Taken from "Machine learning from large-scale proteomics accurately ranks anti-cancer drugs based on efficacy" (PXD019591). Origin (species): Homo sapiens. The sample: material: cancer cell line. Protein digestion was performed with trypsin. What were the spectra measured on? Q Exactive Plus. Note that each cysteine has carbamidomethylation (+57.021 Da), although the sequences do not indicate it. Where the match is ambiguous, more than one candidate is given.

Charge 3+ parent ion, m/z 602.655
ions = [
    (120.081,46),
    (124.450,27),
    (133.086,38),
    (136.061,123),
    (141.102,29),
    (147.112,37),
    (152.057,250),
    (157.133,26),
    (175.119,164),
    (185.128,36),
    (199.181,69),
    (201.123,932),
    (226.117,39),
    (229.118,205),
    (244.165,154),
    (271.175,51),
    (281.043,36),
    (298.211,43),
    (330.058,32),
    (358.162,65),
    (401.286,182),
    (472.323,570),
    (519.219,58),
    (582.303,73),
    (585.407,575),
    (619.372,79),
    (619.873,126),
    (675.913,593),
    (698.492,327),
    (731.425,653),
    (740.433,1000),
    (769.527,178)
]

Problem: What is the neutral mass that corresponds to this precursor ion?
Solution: It comes to 1804.943 Da, via (m/z − 1.00728) × 3.

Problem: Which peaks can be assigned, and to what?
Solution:
740.433  y13-H3PO4^2
201.123  a2
675.913  y12-H3PO4^2
585.407  y5
472.323  y4
698.492  y6
229.118  b2
401.286  y3
769.527  y7
175.119  y1
619.372  y11-H3PO4^2
358.162  b3
519.219  b8^2
271.175  y2-NH3
298.211  ALI internal
185.128  AL internal
157.133  AL-CO internal

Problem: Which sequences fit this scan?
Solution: DIELS[Phospho]RNEALIALLR
Match confidence: near certain
Lower-ranked matches: none

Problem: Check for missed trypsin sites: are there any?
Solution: 1 missed: after R6.

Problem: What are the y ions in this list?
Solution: y1, y3, y4, y5, y6 and y7.

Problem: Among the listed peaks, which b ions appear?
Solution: b2, b3 and b8.